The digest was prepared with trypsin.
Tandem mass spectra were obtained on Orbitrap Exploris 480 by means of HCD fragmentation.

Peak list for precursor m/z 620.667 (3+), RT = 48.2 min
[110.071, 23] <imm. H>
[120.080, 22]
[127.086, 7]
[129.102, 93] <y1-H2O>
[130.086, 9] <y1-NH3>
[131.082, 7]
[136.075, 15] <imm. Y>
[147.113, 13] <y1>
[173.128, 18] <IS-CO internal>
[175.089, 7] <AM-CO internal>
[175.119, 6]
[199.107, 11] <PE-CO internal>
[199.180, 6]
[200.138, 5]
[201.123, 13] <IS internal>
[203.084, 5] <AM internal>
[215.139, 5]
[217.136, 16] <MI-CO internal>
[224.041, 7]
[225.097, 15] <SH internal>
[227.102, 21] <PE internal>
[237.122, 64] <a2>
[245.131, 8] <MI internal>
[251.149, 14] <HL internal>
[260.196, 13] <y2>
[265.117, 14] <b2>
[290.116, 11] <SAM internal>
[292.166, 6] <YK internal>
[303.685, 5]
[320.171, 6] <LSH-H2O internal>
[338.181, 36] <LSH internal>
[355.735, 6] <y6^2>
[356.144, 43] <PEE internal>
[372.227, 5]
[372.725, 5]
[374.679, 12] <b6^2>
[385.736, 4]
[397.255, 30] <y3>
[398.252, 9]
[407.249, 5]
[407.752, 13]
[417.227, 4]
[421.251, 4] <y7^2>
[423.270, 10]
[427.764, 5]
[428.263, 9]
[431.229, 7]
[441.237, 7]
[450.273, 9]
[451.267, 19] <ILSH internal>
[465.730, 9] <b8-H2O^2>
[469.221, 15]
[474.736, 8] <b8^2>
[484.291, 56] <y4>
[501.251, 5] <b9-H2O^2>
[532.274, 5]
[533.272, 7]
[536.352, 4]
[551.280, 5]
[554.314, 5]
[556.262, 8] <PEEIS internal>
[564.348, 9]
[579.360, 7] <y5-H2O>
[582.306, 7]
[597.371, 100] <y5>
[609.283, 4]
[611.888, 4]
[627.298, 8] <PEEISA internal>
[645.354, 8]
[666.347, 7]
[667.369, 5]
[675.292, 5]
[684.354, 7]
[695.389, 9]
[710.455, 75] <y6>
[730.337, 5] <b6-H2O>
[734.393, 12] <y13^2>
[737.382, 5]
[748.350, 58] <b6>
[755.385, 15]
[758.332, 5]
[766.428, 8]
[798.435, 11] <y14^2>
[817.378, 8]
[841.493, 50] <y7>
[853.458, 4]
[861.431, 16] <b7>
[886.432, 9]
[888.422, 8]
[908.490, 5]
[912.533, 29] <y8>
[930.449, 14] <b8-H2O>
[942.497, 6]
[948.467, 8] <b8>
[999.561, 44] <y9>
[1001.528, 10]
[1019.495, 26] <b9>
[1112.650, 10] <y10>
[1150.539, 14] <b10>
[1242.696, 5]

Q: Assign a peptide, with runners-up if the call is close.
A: TYKPEEISAMILSHLK
Conf.: 99%

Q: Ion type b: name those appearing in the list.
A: b2, b6, b7, b8, b9 and b10.

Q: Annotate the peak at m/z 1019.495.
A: m/z 1019.495 corresponds to b9, i.e. the first 9 residues (TYKPEEISA), charge 1+.